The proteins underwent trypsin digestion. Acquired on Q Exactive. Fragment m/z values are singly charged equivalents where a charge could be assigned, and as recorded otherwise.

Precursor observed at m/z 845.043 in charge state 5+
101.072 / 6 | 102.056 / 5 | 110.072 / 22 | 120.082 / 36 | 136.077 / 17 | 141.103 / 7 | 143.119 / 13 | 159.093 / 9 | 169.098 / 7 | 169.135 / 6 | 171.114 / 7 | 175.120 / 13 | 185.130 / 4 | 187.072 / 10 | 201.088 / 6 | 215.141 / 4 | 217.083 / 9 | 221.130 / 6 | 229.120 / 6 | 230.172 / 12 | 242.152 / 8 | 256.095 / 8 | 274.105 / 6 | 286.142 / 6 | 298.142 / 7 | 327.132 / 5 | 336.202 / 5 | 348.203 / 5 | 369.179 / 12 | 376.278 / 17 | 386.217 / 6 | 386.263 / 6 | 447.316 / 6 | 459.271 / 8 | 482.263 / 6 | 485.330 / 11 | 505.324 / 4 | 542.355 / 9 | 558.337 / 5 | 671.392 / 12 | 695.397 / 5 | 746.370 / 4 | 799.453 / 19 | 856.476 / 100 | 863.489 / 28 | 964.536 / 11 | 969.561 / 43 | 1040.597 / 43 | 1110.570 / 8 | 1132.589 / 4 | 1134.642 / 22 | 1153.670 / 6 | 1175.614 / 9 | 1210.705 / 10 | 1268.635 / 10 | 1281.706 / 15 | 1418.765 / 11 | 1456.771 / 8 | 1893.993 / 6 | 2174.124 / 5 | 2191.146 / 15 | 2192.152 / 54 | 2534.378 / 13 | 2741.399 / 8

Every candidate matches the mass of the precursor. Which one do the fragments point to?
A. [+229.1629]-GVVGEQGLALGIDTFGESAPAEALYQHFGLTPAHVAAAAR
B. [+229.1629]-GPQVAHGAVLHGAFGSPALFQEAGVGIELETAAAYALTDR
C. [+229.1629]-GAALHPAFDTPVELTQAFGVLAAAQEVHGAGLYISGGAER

A fits best. A count of matched b and y ions gives 20 for A, 1 for B and 2 for C.

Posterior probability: 0.99
Labelled peaks:
- 175.120: y(1)
- 459.271: y(5)
- 558.337: y(6)
- 695.397: y(7)
- 348.203: y(7)^2
- 863.489: y(9)
- 964.536: y(10)
- 1134.642: y(12)
- 1281.706: y(13)
- 1418.765: y(14)
- 2191.146: y(21)
- 386.263: b(2)
- 485.330: b(3)
- 542.355: b(4)
- 671.392: b(5)
- 799.453: b(6)
- 856.476: b(7)
- 969.561: b(8)
- 1040.597: b(9)
- 1210.705: b(11)
- 2174.124: y(21)-17
- 141.103: AP-28 internal
- 143.119: GL-28 internal
- 169.098: AP internal
- 171.114: GL internal
- 185.130: LA internal
- 187.072: GE internal
- 201.088: AE internal
- 215.141: LT internal
- 217.083: DT internal
- 229.120: ID internal
- 242.152: GLA internal
- 256.095: GES-18 internal
- 274.105: GES internal
- 286.142: VGE internal
- 298.142: PAE internal
- 369.179: APAE internal
- 482.263: PAEAL internal
- 101.072: immonium Q
- 102.056: immonium E
- 110.072: immonium H
- 120.082: immonium F
- 136.077: immonium Y
- 230.172: intact tag